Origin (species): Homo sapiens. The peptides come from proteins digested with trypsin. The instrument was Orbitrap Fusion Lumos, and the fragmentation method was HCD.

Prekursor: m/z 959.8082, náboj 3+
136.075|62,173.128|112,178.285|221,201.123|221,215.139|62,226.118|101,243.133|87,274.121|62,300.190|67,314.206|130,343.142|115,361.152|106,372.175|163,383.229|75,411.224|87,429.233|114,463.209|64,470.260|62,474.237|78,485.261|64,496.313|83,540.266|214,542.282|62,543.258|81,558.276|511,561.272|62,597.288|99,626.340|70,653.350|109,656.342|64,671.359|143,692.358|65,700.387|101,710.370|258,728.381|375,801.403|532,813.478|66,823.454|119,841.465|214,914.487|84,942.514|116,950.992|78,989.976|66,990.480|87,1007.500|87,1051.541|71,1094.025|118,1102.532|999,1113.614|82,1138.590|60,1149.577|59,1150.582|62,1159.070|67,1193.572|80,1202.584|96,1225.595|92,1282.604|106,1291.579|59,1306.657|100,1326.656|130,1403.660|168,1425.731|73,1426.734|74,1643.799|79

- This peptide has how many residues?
  25 residues in total.

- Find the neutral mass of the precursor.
  2876.403 Da, calculated as (m/z − 1.00728) × 3.

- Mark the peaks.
  1102.532: y19++
801.403: y6
201.123: b2
314.206: b3
1326.656: y11
1094.025: y19-NH3++
343.142: internal-IC[Carbamidomethyl]S-H2O
173.128: a2
361.152: internal-IC[Carbamidomethyl]S
1282.604: y22++
226.118: internal-PQ
1202.584: y21++
1225.595: y10
990.480: y17++ 13C
914.487: y7
543.258: b5-H2O
1193.572: y21-H2O++
1643.799: y14
474.237: b4
1426.734: y12 13C
1425.731: y12
1051.541: y8
1159.070: y20++
989.976: y17++
656.342: b6-H2O
463.209: y3
561.272: b5
274.121: internal-IC[Carbamidomethyl]
136.075: Imm-Y
1138.590: y9

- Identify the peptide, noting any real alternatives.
  SLIC[Carbamidomethyl]SIPQTYASMVTSSHLPQLQC[Carbamidomethyl]R
ID confidence: high
Next best: none